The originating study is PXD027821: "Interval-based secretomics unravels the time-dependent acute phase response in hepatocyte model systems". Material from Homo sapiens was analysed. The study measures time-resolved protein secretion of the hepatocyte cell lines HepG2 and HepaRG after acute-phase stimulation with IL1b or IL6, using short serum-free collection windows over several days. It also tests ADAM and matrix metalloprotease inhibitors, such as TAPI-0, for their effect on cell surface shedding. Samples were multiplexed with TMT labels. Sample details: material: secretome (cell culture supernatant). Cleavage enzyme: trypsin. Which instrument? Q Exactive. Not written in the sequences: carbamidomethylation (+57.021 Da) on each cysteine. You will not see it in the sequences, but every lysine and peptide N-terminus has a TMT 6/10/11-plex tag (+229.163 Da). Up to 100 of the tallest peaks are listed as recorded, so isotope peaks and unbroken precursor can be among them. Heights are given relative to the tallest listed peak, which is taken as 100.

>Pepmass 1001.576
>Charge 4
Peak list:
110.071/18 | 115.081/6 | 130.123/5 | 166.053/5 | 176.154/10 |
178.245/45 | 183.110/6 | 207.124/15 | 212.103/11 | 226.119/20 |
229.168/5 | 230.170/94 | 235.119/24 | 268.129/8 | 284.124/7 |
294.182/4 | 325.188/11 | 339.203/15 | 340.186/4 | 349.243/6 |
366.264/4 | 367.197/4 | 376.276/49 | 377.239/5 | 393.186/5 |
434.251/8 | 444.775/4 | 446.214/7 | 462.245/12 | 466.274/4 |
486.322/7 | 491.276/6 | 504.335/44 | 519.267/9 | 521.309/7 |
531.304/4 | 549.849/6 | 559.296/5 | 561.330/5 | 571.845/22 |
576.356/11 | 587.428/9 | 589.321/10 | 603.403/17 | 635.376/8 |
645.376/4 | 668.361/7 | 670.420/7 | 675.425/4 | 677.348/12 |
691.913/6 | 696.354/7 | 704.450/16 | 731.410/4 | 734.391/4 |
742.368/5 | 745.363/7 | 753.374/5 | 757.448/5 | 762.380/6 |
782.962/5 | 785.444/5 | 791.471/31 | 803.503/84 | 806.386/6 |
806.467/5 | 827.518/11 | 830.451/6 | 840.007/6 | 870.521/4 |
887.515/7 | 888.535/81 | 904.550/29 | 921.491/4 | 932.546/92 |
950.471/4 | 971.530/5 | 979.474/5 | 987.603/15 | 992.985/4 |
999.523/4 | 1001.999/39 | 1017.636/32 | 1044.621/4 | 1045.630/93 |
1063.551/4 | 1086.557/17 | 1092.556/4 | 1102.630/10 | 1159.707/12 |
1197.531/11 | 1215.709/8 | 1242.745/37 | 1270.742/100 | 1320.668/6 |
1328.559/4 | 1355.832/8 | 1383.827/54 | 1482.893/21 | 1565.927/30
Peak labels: imm. H at 110.071; internal PH-CO at 207.124; internal PN at 212.103; internal PQ at 226.119; cleaved tag at 230.170; internal PH at 235.119; internal GPE at 284.124; internal PNL at 325.188; internal LPQ at 339.203; internal ELP at 340.186; y1 at 376.276; y6++ at 444.775; internal PHPN at 446.214; internal HPNL at 462.245; y2-H2O at 486.322; y2 at 504.335; internal PNLHG at 519.267; internal PHPNL at 559.296; b6++ at 571.845; b1 at 587.428; y3 at 603.403; internal PHPNLH at 696.354; y4 at 704.450; b3 at 803.503; y13++ at 806.467; b11-H2O++ at 840.007; y6-H2O at 870.521; y6 at 888.535; a4 at 904.550; b4 at 932.546; y7 at 987.603; a5 at 1017.636; b5 at 1045.630; y8 at 1102.630; y9 at 1215.709; a7 at 1242.745; b7 at 1270.742; a8 at 1355.832; b8 at 1383.827; b9 at 1482.893; b10-H2O at 1565.927
Sequence: KTDELPQLVTLPHPNLHGPEILDVPSTVQK
Estimated confidence: 99%
Alternatives: none found
Formula: C173[13C]12H303N42[15N]3O52; Monoisotopic mass: 4002.2762 Da; Explained intensity: 71%; Bonds covered: 17 of 29; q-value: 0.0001; Protein match: Fibronectin (FN1, P02751); Location: 2081-2110; Taxon: Homo sapiens